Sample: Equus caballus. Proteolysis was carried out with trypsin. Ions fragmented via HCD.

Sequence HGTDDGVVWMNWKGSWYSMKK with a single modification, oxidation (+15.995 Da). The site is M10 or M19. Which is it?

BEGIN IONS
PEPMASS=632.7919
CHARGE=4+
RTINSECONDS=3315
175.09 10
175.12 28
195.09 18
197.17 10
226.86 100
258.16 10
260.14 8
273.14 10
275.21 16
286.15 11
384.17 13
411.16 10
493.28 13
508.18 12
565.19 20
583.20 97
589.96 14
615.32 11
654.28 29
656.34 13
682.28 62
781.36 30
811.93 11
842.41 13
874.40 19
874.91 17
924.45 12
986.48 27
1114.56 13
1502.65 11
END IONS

What is seen for y4 at 493.28, y8 at 986.48 and y9 at 1114.56 fits M10 and does not fit M19. The site is M10, and the peptide is written HGTDDGVVWM[Oxidation]NWKGSWYSMKK.

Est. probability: 95%
Explained peaks:
mz,ion
583.20,b6
682.28,b7
781.36,b8
654.28,a7
986.48,y8
565.19,b6-H2O
874.40,y13++
195.09,b2
275.21,y2
1114.56,y9
493.28,y4
656.34,y5
842.41,y6
508.18,b5-H2O
286.15,internal VW
411.16,b4
258.16,internal VW-CO
260.14,internal MK